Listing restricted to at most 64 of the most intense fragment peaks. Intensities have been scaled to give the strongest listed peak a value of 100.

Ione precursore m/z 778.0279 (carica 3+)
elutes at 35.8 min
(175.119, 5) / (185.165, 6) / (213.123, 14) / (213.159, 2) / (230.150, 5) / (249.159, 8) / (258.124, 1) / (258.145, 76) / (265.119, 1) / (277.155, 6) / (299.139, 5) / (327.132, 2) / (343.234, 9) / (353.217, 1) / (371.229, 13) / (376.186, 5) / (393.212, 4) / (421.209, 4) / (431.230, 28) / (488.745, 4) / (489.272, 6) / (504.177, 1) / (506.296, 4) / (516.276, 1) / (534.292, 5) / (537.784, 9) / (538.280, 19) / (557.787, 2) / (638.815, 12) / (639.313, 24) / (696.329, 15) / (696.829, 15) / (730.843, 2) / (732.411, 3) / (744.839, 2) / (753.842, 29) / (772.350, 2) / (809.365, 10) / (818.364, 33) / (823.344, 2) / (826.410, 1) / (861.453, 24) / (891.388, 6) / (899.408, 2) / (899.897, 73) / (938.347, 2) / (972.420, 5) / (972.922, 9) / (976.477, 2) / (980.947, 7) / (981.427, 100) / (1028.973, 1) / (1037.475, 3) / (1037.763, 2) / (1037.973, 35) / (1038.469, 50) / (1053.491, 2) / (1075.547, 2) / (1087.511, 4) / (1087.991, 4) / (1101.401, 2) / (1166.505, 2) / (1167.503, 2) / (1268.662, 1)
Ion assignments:
ion	m/z
y1	175.119
VI-28 internal	185.165
VI internal	213.159
a3	230.150
IY-28 internal	249.159
b3	258.145
IY internal	277.155
YY-28 internal	299.139
YY internal	327.132
a4	343.234
b4-18	353.217
b4	371.229
y7(2+)	431.230
y8(2+)	488.745
y4	489.272
a5	506.296
b5-18	516.276
b5	534.292
y9(2+)	538.280
y11(2+)	639.313
y12(2+)	696.829
y6	732.411
y13-18(2+)	744.839
y13(2+)	753.842
prec-17(3+)	772.350
y14-18(2+)	809.365
y14(2+)	818.364
b7	826.410
y7	861.453
y15-17(2+)	891.388
y15(2+)	899.897
y16-18(2+)	972.420
y16-17(2+)	972.922
y8	976.477
y16(2+)	981.427
y17-18(2+)	1028.973
y17(2+)	1037.973
y17(2+) M+1	1038.469
y9	1075.547
y18(2+)	1087.511
Best hit: TGVIYYENDSDVN[+0.9840]ESRVQSR [99%]
PTMs: deamidation on N13
Calculated mass: 2331.0615 Da
Mass error: +0.2 ppm
Matched intensity: 86%
Bond coverage: 14 of 19
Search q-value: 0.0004
Source protein: Outer membrane porin (Pden_2763, A1B5Q3)
Location: 76-95
Protein's organism: Paracoccus denitrificans
Precursor neutral mass: 2331.062 Da
Order not shown by the fragments: T1-G2, S10-D11, S15-R16, V17-S19

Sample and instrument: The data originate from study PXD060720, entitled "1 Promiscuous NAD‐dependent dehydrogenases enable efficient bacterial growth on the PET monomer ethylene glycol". The sample under study is from Paracoccus denitrificans SD1. The sample: material: cells. The enzyme used for digestion was trypsin. Mass spectrometer: Orbitrap Exploris 480. Fragmentation method: HCD.